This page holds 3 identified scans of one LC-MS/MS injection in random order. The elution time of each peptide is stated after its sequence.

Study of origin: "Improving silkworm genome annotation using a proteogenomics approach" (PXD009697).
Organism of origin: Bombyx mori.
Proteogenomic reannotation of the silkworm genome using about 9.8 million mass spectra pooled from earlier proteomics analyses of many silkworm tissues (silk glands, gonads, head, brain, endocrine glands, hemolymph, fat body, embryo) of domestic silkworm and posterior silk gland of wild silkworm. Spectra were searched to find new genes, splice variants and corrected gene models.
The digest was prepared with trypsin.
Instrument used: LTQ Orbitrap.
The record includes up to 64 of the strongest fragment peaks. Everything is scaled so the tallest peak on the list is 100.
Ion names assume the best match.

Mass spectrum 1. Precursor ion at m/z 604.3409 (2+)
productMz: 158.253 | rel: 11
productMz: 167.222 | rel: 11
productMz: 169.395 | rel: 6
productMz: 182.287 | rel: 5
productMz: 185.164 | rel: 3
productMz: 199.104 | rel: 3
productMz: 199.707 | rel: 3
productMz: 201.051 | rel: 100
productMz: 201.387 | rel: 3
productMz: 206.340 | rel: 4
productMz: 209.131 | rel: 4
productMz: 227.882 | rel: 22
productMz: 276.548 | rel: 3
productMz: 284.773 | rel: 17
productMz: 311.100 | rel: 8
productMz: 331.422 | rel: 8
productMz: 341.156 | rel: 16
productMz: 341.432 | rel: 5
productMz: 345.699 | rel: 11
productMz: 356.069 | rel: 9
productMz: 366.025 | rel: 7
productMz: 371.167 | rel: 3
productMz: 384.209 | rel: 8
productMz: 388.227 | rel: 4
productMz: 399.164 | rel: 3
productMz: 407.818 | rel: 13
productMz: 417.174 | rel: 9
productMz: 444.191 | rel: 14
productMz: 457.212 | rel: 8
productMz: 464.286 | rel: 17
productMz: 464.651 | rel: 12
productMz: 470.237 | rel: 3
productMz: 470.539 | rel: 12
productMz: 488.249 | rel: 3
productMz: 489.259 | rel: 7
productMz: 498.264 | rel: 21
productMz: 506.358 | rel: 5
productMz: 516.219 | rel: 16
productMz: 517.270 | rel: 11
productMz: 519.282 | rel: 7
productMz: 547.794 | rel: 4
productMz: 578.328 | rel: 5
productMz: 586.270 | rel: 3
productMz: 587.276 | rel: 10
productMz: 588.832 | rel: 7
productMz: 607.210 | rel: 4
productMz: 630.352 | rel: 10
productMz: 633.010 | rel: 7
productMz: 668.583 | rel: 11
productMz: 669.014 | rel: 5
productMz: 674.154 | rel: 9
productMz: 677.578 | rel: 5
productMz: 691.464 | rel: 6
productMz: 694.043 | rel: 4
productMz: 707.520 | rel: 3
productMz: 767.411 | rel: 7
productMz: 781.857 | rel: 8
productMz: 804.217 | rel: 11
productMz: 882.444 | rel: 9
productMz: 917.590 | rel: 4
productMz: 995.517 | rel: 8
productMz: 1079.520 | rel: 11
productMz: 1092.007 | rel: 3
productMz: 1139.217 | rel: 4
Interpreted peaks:
388.227 → y(3)
517.270 → y(4)
630.352 → y(5)
767.411 → y(6)
384.209 → y(6)++
882.444 → y(7)
995.517 → y(8)
498.264 → y(8)++
547.794 → y(9)++
578.328 → b(5)
489.259 → y(8)-H2O++
185.164 → a(2)
Rank 1: LVIDHIQ(deam)VNR
Reliability: fairly high, 95%
Close rivals: none in contention
Recorded at 38.1 min

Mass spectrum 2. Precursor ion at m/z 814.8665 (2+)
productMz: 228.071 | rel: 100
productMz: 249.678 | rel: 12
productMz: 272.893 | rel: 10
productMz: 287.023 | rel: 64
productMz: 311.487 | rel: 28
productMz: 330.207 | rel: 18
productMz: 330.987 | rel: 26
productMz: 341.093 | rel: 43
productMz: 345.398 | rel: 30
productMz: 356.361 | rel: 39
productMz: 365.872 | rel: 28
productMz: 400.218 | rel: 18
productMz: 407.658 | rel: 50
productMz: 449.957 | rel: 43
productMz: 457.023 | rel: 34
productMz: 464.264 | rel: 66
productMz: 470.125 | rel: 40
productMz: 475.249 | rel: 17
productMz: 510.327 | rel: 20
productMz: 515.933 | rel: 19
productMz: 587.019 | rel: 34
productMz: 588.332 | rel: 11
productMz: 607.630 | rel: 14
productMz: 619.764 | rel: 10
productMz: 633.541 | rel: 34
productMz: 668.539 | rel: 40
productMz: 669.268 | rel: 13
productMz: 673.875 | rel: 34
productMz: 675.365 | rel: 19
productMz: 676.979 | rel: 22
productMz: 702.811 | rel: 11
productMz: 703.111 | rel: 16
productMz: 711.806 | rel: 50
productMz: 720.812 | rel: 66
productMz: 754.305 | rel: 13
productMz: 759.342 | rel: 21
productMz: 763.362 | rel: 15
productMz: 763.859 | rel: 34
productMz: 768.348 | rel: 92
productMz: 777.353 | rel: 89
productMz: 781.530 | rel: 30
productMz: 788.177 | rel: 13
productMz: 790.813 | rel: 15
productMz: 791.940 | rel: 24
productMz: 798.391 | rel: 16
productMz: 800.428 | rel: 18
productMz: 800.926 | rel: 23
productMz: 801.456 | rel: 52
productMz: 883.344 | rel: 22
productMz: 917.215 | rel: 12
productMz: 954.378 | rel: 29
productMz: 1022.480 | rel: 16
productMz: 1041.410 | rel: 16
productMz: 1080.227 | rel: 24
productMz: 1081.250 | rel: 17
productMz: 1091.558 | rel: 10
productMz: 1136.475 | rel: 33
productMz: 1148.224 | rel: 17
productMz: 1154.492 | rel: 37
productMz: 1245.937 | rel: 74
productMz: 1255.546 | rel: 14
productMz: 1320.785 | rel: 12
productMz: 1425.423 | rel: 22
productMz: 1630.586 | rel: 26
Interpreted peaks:
475.249 → y(6)
588.332 → y(7)
675.365 → y(8)
754.305 → b(7)
883.344 → b(8)
954.378 → b(9)
1041.410 → b(10)
1154.492 → b(11)
1255.546 → b(12)
720.812 → b(15)++
777.353 → b(16)++
1136.475 → b(11)-H2O
711.806 → b(15)-H2O++
768.348 → b(16)-H2O++
Rank 1: DLDHSDAEASITAGGIG
Reliability: high, 99%
Close rivals: none in contention
Recorded at 35.5 min

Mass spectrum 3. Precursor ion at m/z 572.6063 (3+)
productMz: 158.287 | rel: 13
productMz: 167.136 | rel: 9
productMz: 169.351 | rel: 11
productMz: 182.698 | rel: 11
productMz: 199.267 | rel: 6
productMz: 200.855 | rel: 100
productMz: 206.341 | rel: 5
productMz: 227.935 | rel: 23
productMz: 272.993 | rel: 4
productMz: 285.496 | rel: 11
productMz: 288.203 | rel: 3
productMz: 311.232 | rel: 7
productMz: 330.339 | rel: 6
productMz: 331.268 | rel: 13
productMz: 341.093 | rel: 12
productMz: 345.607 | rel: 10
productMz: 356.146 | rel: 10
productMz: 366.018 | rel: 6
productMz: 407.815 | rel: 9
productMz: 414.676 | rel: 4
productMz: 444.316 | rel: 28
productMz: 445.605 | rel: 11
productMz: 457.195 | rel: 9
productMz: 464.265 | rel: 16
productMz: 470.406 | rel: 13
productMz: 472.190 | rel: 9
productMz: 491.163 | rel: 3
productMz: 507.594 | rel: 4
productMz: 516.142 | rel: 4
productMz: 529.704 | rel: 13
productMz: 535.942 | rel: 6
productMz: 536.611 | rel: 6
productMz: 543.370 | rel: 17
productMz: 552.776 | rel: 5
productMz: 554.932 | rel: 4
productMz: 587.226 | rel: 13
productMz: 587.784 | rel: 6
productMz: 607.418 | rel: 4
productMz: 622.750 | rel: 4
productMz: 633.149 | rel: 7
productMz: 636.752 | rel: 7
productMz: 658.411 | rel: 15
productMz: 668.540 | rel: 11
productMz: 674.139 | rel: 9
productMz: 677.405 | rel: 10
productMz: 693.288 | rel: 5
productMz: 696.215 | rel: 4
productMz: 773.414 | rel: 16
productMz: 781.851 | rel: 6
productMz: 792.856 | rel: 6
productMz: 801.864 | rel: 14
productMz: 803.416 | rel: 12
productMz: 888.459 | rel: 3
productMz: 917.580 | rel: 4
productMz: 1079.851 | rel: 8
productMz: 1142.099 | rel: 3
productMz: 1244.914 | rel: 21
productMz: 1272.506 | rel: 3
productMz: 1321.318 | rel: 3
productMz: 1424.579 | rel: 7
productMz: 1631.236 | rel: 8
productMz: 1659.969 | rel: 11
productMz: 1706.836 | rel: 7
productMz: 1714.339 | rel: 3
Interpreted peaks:
444.316 → y(4)
658.411 → y(6)
888.459 → y(8)
801.864 → y(14)++
414.676 → b(7)++
472.190 → b(8)++
529.704 → b(9)++
1272.506 → b(11)
636.752 → b(11)++
693.288 → b(12)++
792.856 → y(14)-H2O++
Rank 1: LGEHFEN(deam)DDDVIIAK
Reliability: fairly high, 85%
Close rivals: none in contention
Recorded at 33.7 min